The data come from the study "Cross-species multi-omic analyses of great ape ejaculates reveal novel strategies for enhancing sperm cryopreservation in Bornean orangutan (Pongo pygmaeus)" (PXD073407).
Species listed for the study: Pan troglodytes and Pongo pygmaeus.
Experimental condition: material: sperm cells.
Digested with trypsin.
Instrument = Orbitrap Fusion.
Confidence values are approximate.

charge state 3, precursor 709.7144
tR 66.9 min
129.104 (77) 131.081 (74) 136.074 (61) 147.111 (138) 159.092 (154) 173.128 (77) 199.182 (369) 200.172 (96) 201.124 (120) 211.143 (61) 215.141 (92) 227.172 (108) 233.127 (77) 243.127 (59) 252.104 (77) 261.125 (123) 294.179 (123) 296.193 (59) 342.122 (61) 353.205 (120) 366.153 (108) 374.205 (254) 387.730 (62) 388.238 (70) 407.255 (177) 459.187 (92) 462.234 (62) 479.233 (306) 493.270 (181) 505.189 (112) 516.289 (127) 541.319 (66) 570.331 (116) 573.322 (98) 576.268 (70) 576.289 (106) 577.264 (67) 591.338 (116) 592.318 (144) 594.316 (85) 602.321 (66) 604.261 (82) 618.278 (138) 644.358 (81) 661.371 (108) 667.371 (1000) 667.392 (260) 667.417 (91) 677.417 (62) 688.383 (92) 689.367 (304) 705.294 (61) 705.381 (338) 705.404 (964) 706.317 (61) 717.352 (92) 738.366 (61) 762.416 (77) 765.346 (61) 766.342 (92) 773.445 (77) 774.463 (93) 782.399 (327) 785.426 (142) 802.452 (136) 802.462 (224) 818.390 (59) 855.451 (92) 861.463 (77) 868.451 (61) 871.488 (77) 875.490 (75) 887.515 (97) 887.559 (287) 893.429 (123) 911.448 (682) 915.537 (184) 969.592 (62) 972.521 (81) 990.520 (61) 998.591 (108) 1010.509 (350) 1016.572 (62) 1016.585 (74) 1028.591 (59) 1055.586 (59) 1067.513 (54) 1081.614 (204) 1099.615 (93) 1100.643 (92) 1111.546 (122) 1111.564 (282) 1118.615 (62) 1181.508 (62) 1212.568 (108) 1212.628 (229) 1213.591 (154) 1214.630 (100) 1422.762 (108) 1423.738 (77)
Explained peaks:
* 705.404 = b6
* 911.448 = y7
* 199.182 = a2
* 1010.509 = y8
* 782.399 = y6
* 479.233 = int. LNHN
* 1111.564 = y9
* 667.392 = y5
* 374.205 = int. PYL
* 1212.628 = y10
* 915.537 = b8
* 785.426 = b7-NH3
* 147.111 = y1
* 802.452 = b7
* 893.429 = y7-H2O
* 294.179 = y2
* 353.205 = b6++
* 570.331 = y4
* 505.189 = int. EDPY
* 366.153 = int. NHN
* 227.172 = b2
* 998.591 = b9-H2O
* 1422.762 = y12
* 774.463 = a7
* 1099.615 = b10-H2O
* 688.383 = b6-NH3
* 129.104 = y1-H2O
* 1016.585 = b9
* 136.074 = Imm-Y
Best hit: LILNHNPLTTVEDPYLFK
Conf.: 99%
Modified residues: none
Formula: C100H155N23O28
Explained intensity: 43%
Bond coverage: 12 of 17
Measured neutral mass: 2126.121 Da
Residues whose order the peaks leave open: L3-N6, Y15-L16